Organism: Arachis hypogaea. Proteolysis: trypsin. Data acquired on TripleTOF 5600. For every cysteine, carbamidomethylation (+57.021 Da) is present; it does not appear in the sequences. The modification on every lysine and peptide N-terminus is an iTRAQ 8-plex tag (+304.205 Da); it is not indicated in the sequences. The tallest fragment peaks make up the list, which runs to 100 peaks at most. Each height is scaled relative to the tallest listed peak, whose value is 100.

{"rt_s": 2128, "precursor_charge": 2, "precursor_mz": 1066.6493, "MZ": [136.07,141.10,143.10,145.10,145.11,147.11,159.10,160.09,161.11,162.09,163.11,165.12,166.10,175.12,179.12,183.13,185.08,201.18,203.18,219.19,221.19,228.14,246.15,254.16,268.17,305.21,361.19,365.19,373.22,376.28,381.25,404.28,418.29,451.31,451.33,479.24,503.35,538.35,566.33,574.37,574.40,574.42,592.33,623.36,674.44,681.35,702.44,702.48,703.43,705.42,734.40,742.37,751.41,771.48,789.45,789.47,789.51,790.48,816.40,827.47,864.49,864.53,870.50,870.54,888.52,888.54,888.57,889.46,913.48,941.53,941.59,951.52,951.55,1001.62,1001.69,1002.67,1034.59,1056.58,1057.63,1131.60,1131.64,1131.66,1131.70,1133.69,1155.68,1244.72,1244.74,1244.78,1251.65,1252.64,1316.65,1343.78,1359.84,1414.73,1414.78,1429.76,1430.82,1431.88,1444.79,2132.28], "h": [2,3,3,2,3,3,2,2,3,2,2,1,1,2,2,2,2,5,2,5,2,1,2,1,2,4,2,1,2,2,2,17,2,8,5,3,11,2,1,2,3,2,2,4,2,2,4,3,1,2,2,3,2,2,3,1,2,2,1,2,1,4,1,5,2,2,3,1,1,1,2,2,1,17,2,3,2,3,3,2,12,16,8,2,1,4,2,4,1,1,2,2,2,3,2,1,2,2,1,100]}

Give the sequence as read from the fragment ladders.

Converting the precursor at m/z 1066.6493 (2+) to neutral mass gives 2131.284 Da.

y series, reading in from the C-terminus, initial value water plus a proton (19.018):
y1 451.31: +432.29 = K(+304.21)
y3 623.36: +172.05 = maybe D + G; order not shown
y4 751.41: +128.05 = Q
y5 864.49: +113.08 = L/I
y7 1034.59: +170.10 = maybe A + V, or G + L/I; order not shown
y8 1131.66: +97.07 = P
y9 1244.74: +113.08 = L/I
y ion 1430.82: +186.08 = maybe W, or A + D, or E + G; order not shown
Final y -> MH+: 701.47 = unidentified residues

b series read N-terminus first; origin at a proton (1.007):
b1 404.28: +403.27 = V with the terminal +304.21
b2 503.35: +99.07 = V
b3 574.40: +71.05 = A
b4 702.44: +128.04 = Q
b5 789.47: +87.03 = S
b6 888.54: +99.07 = V
b7 1001.62: +113.08 = L/I
b9 1155.68: +154.06 = maybe G + P; order not shown

Across the two ladders, b 1155.68 to the complement of y 1034.59: 56.97 = G
Across the two ladders, b 1155.68 to the complement of y 864.49: 113.13 = L/I

Putting the steps together: VVAQSVLPGLLQ(172.05 Da)K. This is not a full sequence. L stands for leucine or isoleucine, which have the same mass.

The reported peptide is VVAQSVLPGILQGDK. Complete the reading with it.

172.05: GD, 172.048 by calculation
Whole peptide: calculated 2131.283 Da, measured 2131.284.

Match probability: 99%
Peak annotations:
305.21 whole tag
376.28 a1
404.28 b1
451.31 y1
503.35 b2
566.33 y8^2
574.40 b3
623.36 y3
674.44 a4
702.44 b4
734.40 y4-NH3
751.41 y4
771.48 b5-H2O
789.47 b5
864.49 y5
870.54 b6-H2O
888.54 b6
1001.62 b7
1034.59 y7
1057.63 prec-H2O^2
1131.66 y8
1155.68 b9
1244.74 y9
1343.78 y10
1430.82 y11
2132.28 prec